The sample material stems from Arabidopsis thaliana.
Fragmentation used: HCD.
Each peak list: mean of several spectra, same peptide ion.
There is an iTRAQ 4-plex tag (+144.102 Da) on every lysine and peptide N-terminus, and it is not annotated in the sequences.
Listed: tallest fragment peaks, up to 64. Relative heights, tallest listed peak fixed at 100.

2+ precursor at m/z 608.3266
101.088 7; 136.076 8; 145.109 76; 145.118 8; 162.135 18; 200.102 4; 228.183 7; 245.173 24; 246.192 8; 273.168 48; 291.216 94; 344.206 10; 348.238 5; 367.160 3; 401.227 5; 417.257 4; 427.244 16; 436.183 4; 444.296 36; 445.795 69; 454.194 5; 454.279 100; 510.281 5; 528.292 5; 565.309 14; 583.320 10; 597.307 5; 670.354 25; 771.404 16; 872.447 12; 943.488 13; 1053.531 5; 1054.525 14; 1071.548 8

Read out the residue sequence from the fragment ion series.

With a charge of 2+, the precursor at m/z 608.3266 amounts to 1214.639 Da as a neutral molecule.

The y ladder begins at 19.018 (water plus a proton) and is read from the C-terminus:
y1 291.216: +272.198 = K(+144.10)
y2 454.279: +163.063 = Y
y3 583.320: +129.041 = E
y4 670.354: +87.034 = S
y5 771.404: +101.050 = T
y6 872.447: +101.043 = T
y7 943.488: +71.041 = A
Beyond the last y ion, up to the whole peptide (MH+): 272.16 = Q with the terminal +144.10

b series, read from the N-terminus, starting from a proton (1.007):
b1 273.168: +272.161 = Q with the terminal +144.10
b2 344.206: +71.038 = A

QATTSEYK matches; calculated mass 1214.639 Da.

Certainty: 0.99
Peak annotations:
mz,ion
136.076,imm Y
145.109,intact tag
245.173,a1
273.168,b1
291.216,y1
344.206,b2
417.257,a3
427.244,b3-H2O
454.279,y2
528.292,b4-H2O
565.309,y3-H2O
583.320,y3
670.354,y4
771.404,y5
872.447,y6
943.488,y7